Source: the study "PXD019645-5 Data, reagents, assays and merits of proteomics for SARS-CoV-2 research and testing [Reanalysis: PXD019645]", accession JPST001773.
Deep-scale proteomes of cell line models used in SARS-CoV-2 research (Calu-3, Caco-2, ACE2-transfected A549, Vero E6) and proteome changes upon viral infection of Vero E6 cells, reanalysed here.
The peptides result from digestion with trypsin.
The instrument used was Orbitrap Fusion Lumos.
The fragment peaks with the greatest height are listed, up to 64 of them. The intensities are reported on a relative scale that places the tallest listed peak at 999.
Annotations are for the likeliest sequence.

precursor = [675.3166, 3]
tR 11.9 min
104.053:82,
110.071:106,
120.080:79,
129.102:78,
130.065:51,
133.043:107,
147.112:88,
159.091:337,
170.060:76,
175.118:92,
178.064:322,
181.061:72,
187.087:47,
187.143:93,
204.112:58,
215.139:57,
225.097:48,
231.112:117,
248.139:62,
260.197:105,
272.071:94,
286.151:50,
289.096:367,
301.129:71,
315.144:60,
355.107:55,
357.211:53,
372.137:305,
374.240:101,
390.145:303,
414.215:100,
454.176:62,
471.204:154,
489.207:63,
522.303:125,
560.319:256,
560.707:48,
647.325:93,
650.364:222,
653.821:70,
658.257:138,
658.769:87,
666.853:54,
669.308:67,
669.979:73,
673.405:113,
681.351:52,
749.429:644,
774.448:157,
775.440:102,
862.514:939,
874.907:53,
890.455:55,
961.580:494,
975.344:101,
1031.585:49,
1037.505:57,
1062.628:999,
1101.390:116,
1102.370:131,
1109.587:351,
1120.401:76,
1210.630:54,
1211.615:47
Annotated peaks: 147.112 y1 +K; 260.197 y2 +L; 374.240 y3 +N; 560.319 y4 +W; 673.405 y5 +L; 774.448 y6 +T; 1031.585 y9 +GSL; 874.907 y15 2+; 129.102 y1-H2O; 357.211 y3-NH3; 390.145 b3-NH3; 975.344 b8-H2O; 248.139 a2; 669.308 prec-H2O 3+; 414.215 int LWN; 104.053 immonium M; 110.071 immonium H; 120.080 immonium F; 133.043 immonium C(cam); 159.091 immonium W
Sequence: QFMC(+57.02)SHSDGSLTLWNLK
Chance of being right: 99%
Modified residues: carbamidomethylation on C4; Theoretical neutral mass: 2022.9292 Da; Precursor mass error: -0.6 ppm; Explained intensity: 25%; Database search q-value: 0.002; Neutral mass: 2022.928 Da; Order not shown by the fragments: Q1-F2, M3-D8, G9-L11